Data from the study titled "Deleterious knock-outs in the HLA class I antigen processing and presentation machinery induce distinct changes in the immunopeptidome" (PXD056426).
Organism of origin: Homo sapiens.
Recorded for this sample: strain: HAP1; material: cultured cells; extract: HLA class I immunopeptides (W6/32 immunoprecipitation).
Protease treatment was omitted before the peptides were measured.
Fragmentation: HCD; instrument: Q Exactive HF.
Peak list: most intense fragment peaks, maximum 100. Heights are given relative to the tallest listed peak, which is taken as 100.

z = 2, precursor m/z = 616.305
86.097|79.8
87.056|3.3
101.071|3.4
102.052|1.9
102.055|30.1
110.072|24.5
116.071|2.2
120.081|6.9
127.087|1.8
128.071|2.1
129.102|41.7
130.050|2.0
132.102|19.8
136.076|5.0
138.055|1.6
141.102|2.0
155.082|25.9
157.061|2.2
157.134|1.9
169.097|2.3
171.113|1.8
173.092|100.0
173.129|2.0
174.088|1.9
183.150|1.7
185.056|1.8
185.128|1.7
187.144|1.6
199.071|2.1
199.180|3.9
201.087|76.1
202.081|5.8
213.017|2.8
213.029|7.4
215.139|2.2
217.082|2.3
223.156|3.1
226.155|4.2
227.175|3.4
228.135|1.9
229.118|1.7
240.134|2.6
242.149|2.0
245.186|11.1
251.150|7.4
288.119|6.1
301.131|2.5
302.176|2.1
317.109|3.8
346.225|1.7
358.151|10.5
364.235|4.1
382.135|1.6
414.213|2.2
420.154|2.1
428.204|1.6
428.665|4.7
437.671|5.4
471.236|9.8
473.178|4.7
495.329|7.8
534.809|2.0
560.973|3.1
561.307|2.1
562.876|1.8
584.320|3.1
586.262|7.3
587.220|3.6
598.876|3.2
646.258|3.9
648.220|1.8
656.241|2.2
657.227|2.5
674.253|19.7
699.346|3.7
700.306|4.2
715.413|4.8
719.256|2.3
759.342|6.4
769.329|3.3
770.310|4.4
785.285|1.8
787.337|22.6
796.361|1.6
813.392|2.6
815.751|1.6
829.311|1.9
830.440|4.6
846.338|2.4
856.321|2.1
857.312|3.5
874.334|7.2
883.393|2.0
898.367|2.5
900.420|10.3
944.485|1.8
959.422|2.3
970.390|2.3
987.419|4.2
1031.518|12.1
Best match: AESNDGYHIIL (confidence 99%)
Elemental formula: C54H82N14O19 | Calculated monoisotopic mass: 1230.5881 Da | Explained intensity: 64% | Bond coverage: 8 of 10 | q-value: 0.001 | Source protein: Transcription factor CP2-like protein 1 (TFCP2L1, Q9NZI6) | Stretches of unproven order: A1-E2, G6-Y7
Peak labels:
132.102 → y1
245.186 → y2
495.329 → y4
715.413 → y6
830.440 → y7
944.485 → y8
1031.518 → y9
201.087 → b2
288.119 → b3
874.334 → b8
437.671 → b8++
987.419 → b9
227.175 → y2-H2O
856.321 → b8-H2O
857.312 → b8-NH3
428.665 → b8-H2O++
970.390 → b9-NH3
173.092 → a2
846.338 → a8
959.422 → a9
174.088 → internal-SN-CO
199.071 → internal-ES-H2O
202.081 → internal-SN
217.082 → internal-ES
223.156 → internal-HI-CO
251.150 → internal-HI
301.131 → internal-YH
317.109 → internal-SND
358.151 → internal-GYH
364.235 → internal-HII
414.213 → internal-YHI
471.236 → internal-GYHI
473.178 → internal-DGYH
86.097 → imm(L/I)
87.056 → imm(N)
102.055 → imm(E)
110.072 → imm(H)
136.076 → imm(Y)